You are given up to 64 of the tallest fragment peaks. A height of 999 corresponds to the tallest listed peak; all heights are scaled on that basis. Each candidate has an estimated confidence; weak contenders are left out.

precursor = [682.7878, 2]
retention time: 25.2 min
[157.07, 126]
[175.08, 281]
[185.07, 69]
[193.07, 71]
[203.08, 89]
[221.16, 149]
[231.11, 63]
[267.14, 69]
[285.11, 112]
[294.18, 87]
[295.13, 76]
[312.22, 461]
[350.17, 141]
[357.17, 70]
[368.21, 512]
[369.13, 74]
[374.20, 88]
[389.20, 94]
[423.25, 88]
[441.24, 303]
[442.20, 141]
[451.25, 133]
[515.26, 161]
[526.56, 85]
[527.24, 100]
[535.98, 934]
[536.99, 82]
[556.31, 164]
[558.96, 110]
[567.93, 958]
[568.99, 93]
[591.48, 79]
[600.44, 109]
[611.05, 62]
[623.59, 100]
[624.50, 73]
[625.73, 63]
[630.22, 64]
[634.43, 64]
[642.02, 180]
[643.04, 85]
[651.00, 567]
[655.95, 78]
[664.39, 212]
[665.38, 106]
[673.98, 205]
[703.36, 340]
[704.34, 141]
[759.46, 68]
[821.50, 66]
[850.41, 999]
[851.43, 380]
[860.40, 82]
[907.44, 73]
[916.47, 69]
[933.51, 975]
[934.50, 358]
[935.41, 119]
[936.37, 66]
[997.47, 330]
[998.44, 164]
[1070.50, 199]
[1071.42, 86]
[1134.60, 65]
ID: TEHM(+15.99)FFDEHR
Estimated probability: 0.99
Other possibilities: none
PTMs: oxidation on M4 | Chemical formula: C59H81N17O19S | Calculated monoisotopic mass: 1363.5615 Da | Mass error: -0.4 ppm | Share of listed intensity explained: 50% | Bonds covered: 8 of 9 | Measured neutral mass: 1363.561 Da | Order not shown by the fragments: T1-E2
Identified fragments:
175.08 → y1 +R
312.22 → y2 +H
441.24 → y3 +E
556.31 → y4 +D
703.36 → y5 +F
850.41 → y6 +F
997.47 → y7 +M(+15.99)
1134.60 → y8 +H
567.93 → y8²⁺
231.11 → b2 +TE
368.21 → b3 +H
515.26 → b4 +M(+15.99)
527.24 → b8²⁺
157.07 → y1-H2O
294.18 → y2-H2O
423.25 → y3-H2O
558.96 → y8-H2O²⁺
350.17 → b3-H2O
203.08 → a2
673.98 → p-H2O²⁺
369.13 → b3 isotope
704.34 → y5 isotope
851.43 → y6 isotope
998.44 → y7 isotope

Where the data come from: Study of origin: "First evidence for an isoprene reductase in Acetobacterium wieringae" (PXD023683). Sample conditions: organism: enrichment culture (Acetobacterium wieringae and Comamonas sp.); material: cells; medium: H2/bicarbonate minimal medium; treatment: no isoprene; time: 10 days. Proteins were subjected to digestion with trypsin. The mass spectrometer used was Orbitrap Fusion Lumos, with HCD as the fragmentation method. Fragment masses are of low resolution, good to about 0.5 m/z.